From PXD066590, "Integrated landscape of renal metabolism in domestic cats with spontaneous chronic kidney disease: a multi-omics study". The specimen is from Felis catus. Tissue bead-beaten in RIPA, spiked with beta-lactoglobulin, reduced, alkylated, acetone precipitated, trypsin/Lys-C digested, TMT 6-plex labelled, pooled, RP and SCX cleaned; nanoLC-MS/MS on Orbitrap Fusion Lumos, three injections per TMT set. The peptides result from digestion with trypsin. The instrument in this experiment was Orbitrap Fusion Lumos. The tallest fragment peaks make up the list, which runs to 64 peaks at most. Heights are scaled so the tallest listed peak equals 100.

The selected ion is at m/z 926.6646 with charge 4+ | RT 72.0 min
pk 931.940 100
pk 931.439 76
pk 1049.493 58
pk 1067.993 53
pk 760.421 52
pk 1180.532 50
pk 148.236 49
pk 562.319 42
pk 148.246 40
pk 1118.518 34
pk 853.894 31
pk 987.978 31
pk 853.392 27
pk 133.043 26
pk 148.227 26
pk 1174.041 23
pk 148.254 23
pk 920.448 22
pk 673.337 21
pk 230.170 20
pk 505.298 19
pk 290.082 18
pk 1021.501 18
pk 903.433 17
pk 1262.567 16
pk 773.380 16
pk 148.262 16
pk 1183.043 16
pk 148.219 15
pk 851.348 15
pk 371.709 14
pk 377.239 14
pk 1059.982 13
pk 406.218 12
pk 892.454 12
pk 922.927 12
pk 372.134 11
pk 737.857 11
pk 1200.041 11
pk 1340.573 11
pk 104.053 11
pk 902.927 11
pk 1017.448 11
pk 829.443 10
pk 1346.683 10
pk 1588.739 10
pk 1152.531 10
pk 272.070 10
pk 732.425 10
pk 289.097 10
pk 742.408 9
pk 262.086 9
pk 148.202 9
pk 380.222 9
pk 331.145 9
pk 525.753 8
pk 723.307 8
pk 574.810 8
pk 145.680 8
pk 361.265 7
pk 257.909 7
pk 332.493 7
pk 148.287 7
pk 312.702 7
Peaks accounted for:
y6	851.35
y8^2+ +HK[TMT6plex]	673.34
y9^2+ +E	737.86
y10^2+ +A	773.38
y11^2+ +C[Carbamidomethyl]	853.39
y12^2+ +V	902.93
y13^2+ +G	931.44
y14^2+ +L	987.98
y15^2+ +C[Carbamidomethyl]	1067.99
y16^2+ +T	1118.52
y18^2+ +C[Carbamidomethyl]Q	1262.57
b1 +[TMT6plex]-F	377.24
b2 +Q	505.30
b3 +G	562.32
b5 +PT	760.42
b6 +C[Carbamidomethyl]	920.45
b7 +E	1049.49
b8 +M	1180.53
b9 +C[Carbamidomethyl]	1340.57
y13-NH3^2+	922.93
y17-NH3^2+	1174.04
b5-H2O	742.41
b6-NH3	903.43
a5	732.43
a6	892.45
a7	1021.50
a8	1152.53
int TC[Carbamidomethyl]	262.09
int C[Carbamidomethyl]E-H2O	272.07
int C[Carbamidomethyl]Q	289.10
int C[Carbamidomethyl]E	290.08
int C[Carbamidomethyl]LG	331.15
M immonium	104.05
C(cam) immonium	133.04
intact tag	230.17
y11^2+ M+1	853.89
y13^2+ M+1	931.94
Possible sequences:
  [TMT6plex]-FQGPTC[Carbamidomethyl]EMC[Carbamidomethyl]QTC[Carbamidomethyl]LGVC[Carbamidomethyl]AEHK[TMT6plex]EC[Carbamidomethyl]VQC[Carbamidomethyl]R: very strong, 99%
Molecular formula: C144[13C]8H245N43[15N]2O48S7
Calculated monoisotopic mass: 3702.6368 Da
Precursor error: -2.0 ppm
Backbone bonds with an ion: 18 of 25
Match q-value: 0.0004
Organism: Felis catus
Precursor neutral mass: 3702.629 Da